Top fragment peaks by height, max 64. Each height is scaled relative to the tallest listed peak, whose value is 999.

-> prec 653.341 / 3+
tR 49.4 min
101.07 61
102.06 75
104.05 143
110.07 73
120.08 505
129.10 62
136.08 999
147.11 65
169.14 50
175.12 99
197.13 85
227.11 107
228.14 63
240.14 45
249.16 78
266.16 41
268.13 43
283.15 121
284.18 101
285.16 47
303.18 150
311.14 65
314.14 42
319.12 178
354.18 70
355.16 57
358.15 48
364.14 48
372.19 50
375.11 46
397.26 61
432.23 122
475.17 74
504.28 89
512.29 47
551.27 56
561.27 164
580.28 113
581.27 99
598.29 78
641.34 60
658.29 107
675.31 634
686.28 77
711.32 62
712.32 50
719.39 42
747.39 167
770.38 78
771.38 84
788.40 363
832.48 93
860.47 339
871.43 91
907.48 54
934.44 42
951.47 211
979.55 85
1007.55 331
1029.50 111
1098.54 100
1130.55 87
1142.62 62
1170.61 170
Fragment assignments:
y1: 175.12
y2: 303.18
y3: 432.23
y4: 561.27
y5: 675.31
y6: 788.40
y7: 951.47
y8: 1098.54
y14 2+: 907.48
b5: 551.27
b7: 747.39
b8: 860.47
b9: 1007.55
b9 2+: 504.28
b10: 1170.61
y5-NH3: 658.29
y6-NH3: 771.38
y7-NH3: 934.44
a7: 719.39
a8: 832.48
a9: 979.55
a10: 1142.62
int. PV-CO: 169.14
int. PV: 197.13
int. LN: 228.14
int. FY-CO: 283.15
int. FY: 311.14
imm(Q): 101.07
imm(E): 102.06
imm(F): 120.08
imm(Y): 136.08
Peptide call: GSSYRPVIFYLNEEQR (0.99)
Formula: C88H132N24O27; Backbone bonds with an ion: 11 of 15; Residues the ladder does not order: G1-S2, S3-R5, P6-V7

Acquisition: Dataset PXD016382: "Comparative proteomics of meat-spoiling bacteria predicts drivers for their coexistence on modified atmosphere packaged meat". Sample details: material: bacterial cells; medium: meat simulation medium; time: exponential growth phase. The enzyme used for digestion was trypsin. For these measurements the instrument was Q Exactive HF-X and fragmentation was done by HCD.